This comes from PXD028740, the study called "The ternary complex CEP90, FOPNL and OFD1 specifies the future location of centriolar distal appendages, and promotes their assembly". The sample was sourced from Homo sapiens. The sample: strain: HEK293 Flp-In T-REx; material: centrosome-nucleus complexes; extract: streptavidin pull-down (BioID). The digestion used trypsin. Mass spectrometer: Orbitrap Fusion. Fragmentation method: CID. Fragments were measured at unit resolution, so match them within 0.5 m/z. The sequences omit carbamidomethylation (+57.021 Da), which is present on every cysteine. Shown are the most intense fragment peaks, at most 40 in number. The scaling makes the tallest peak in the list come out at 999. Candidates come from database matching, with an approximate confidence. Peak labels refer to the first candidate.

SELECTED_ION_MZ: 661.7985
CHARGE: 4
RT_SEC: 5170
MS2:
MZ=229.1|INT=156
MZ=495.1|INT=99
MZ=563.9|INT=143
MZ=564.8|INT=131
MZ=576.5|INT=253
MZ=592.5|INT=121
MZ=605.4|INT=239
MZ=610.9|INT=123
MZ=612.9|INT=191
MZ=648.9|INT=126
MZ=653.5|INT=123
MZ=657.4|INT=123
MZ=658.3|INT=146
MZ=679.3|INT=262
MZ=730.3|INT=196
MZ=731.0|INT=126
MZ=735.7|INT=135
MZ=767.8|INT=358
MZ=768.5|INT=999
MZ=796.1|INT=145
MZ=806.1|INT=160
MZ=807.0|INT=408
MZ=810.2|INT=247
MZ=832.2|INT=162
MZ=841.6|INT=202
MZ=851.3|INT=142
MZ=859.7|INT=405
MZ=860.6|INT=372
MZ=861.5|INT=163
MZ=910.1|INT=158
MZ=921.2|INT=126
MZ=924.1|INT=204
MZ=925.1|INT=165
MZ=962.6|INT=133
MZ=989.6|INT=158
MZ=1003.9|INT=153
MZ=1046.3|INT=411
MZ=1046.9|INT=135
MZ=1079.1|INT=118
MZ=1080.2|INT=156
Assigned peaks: [(592.5, "y10(2+)"), (730.3, "y12(2+)"), (859.7, "y14(2+)"), (924.1, "y15(2+)"), (1046.3, "y17(2+)"), (735.7, "y18(3+)"), (767.8, "y19(3+)"), (806.1, "y20(3+)"), (229.1, "b2"), (796.1, "b13(2+)")]
Top hit: IDDPIDEEEEFEELKGSEPHMR
How sure: probable, 90%
Modified residues: none | Mass error: +0.1 ppm | Intensity explained: 27% | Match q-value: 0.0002 | Organism: Homo sapiens | Stretches of unproven order: I1-D2, D6-E7, F11-E12, L14-R22